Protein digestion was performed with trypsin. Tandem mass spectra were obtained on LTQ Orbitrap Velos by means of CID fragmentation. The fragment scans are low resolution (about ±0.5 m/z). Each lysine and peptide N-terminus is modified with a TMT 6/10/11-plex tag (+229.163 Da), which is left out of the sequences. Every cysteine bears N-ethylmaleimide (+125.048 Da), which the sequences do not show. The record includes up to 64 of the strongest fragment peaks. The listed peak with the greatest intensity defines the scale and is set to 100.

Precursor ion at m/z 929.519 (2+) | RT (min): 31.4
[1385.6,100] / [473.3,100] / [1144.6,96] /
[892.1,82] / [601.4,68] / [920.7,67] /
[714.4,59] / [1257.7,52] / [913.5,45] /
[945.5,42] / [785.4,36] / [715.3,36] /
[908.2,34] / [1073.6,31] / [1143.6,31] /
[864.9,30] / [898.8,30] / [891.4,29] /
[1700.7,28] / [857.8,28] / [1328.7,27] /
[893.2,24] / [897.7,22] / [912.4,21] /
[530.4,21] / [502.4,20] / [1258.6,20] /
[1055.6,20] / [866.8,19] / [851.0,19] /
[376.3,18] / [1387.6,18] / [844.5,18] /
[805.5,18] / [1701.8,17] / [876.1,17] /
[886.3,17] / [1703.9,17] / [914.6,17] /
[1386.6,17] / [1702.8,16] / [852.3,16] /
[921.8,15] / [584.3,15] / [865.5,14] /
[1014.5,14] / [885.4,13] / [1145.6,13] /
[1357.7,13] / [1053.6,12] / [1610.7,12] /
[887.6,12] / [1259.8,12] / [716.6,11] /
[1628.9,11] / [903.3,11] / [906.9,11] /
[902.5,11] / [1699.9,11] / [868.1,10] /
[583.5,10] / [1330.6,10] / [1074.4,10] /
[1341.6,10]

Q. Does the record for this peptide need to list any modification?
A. No, none.

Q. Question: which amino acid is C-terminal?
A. K, lysine.

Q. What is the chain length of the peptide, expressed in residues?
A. Number of residues: 13.

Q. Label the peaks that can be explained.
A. 376.3 = y1; 473.3 = y2; 530.4 = b3; 584.3 = y3-NH3 or b4-NH3; 601.4 = y3; 714.4 = b5; 785.4 = b6; 844.5 = y5; 913.5 = b7; 914.6 = b7+i; 920.7 = prec-H2O(2+); 945.5 = y6; 1014.5 = b8; 1055.6 = y7-H2O; 1073.6 = y7; 1074.4 = y7+i; 1143.6 = b9; 1144.6 = y8; 1145.6 = y8+i; 1257.7 = y9; 1258.6 = y9+i; 1328.7 = y10; 1357.7 = a11; 1385.6 = b11; 1386.6 = b11+i

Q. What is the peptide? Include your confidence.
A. GGWALAQTENQPK (confidence 99%)

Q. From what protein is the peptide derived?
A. Docking protein 1 (Dok1, P97465), residues 122 to 134.

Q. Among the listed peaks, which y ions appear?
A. y1, y2, y3, y5, y6, y7, y8, y9 and y10.

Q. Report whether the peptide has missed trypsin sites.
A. Missed sites: 0.